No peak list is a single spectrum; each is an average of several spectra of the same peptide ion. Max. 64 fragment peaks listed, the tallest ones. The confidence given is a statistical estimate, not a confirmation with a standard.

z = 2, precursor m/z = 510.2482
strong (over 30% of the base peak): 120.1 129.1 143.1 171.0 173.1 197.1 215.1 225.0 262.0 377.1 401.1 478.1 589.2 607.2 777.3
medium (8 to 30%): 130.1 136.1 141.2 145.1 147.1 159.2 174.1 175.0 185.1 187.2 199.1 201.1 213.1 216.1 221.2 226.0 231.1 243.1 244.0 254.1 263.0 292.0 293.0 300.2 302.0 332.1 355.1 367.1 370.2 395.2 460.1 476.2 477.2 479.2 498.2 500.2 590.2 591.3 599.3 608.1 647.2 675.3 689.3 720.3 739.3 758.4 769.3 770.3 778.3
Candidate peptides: {"ELGLETDDK": "confident"}
Elemental formula: C42H70N10O19 | Theoretical neutral mass: 1018.4819 Da | Bonds covered: 7 of 8 | Order taken from the database: E1-L2
Fragment assignments: 147.1: y1 +K, 262.0: y2 +D, 377.1: y3 +D, 478.1: y4 +T, 607.2: y5 +E, 720.3: y6 +L, 777.3: y7 +G, 243.1: b2 +EL, 300.2: b3 +G, 129.1: y1-H2O, 460.1: y4-H2O, 225.0: b2-H2O, 395.2: b4-H2O, 215.1: a2, 479.2: y4 isotope, 608.1: y5 isotope, 778.3: y7 isotope

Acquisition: The analysed material came from Zea mays. Method used for fragmentation: HCD. Fragments were measured at unit resolution, so match them within 0.5 m/z.